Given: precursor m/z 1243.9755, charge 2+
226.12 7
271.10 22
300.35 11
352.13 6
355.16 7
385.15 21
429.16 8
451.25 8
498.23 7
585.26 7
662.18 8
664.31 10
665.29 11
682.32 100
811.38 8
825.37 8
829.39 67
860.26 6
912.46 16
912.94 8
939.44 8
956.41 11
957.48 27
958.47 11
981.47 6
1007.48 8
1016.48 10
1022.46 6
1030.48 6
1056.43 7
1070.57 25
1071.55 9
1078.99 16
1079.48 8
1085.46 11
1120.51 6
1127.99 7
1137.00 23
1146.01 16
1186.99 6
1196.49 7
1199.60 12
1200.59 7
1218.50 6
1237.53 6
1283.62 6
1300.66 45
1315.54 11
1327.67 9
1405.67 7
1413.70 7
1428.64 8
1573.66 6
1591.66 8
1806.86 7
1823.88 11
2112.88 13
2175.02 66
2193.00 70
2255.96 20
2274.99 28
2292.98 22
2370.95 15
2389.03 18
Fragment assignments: y2 at 271.10 | y3 at 385.15 | y4 at 498.23 | y5 at 585.26 | y6-H2O at 664.31 | y6-NH3 at 665.29 | y6 at 682.32 | y7-H2O at 811.38 | y7 at 829.39 | y8 at 957.48 | y9 at 1070.57 | y10 at 1199.60 | y11-NH3 at 1283.62 | y11 at 1300.66 | y16-H3PO4 at 1823.88 | b20-H3PO4 at 2255.96
Rank 1: SGSS(+79.97)S(+79.97)PDS(+79.97)EITELKFPSINHD
Estimated probability: 25%
Could also be: S(+79.97)GSSS(+79.97)PDS(+79.97)EITELKFPSINHD, probability 20%; SGS(+79.97)SS(+79.97)PDS(+79.97)EITELKFPSINHD, probability 15%; SGS(+79.97)S(+79.97)S(+79.97)PDSEITELKFPSINHD, probability 5%; something else, probability 35%

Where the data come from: Source species: Homo sapiens. The digest was prepared with trypsin. Recorded on Q Exactive HF-X. Multiply charged fragments may be listed at their singly charged m/z, since the data were charge-deconvoluted.